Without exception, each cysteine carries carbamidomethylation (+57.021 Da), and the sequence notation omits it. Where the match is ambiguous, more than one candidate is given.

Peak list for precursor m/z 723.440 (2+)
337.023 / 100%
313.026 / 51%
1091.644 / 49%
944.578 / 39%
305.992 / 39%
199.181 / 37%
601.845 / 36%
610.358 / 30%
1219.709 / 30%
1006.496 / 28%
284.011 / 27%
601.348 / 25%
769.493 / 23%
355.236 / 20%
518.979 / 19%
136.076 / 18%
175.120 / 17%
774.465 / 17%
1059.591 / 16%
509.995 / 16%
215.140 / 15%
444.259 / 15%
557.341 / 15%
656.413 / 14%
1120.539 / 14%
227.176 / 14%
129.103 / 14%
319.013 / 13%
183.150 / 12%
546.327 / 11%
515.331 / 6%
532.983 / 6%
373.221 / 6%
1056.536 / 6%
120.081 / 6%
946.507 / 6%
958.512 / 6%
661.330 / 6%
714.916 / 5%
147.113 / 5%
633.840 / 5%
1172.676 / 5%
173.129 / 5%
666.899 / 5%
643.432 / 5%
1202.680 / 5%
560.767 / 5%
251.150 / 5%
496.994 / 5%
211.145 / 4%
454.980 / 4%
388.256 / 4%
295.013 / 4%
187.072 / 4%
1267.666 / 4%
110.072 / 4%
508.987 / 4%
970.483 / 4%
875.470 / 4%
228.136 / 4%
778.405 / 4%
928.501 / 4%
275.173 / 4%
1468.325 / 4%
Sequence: LIQFGLMKNLIR - confident, 99%
Modified residues: none
Elemental formula: C67H116N18O15S
Calculated mass: 1444.8588 Da
Intensity explained: 35%
Bonds covered: 8 of 11
Protein: GATOR1 complex protein NPRL2 (NPRL2, Q8WTW4)
Protein positions: 313-324
Order taken from the database: G5-L6, N9-I11
Matched peaks: imm F at 120.081, y1+ at 175.120, a2+ at 199.181, b2+ at 227.176, b3+ at 355.236, y4+ at 515.331, y9++ at 546.327, y10-NH3++ at 601.845, y10++ at 610.358, y5+ at 643.432, y11++ at 666.899, y6+ at 774.465, y8+ at 944.578, y9+ at 1091.644, y10-NH3+ at 1202.680, y10+ at 1219.709

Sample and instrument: The origin of the sample is Homo sapiens. Digestion enzyme: trypsin. Fragmentation | HCD.